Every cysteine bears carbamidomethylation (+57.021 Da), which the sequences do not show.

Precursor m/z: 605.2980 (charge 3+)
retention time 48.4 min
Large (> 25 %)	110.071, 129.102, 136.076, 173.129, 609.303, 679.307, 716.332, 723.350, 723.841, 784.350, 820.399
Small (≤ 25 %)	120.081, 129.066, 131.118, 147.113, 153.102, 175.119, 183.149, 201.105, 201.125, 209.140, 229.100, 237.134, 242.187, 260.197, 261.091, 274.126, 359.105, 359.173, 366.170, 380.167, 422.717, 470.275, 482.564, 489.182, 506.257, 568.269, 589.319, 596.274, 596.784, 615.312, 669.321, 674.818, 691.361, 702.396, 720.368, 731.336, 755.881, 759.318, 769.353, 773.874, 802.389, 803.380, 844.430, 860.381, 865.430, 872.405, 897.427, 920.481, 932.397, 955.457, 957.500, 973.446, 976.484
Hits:
  YFLHTSAPLDYETTR: 90%
PTMs: none; Calculated monoisotopic mass: 1812.8683 Da; Error: +2.2 ppm; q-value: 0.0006; Taxon: Mus musculus; Measured neutral mass: 1812.872 Da; Order taken from the database: Y1-A7, E12-T14
Peak annotations: 175.119 -> y1, 506.257 -> y4, 669.321 -> y5, 784.350 -> y6, 897.427 -> y7, 820.399 -> b7, 568.269 -> y10-NH3²⁺, 802.389 -> b7-H2O, 110.071 -> imm. H, 120.081 -> imm. F, 136.076 -> imm. Y

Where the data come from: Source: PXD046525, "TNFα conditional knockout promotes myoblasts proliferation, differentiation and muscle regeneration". Origin (species): Mus musculus. Sample details: material: primary myoblasts; genotype: floxed control (Tnf flox); time: 2 days differentiation; extract: nuclear protein fraction. The proteins underwent trypsin digestion. Run on Orbitrap Exploris 480, fragmented with HCD.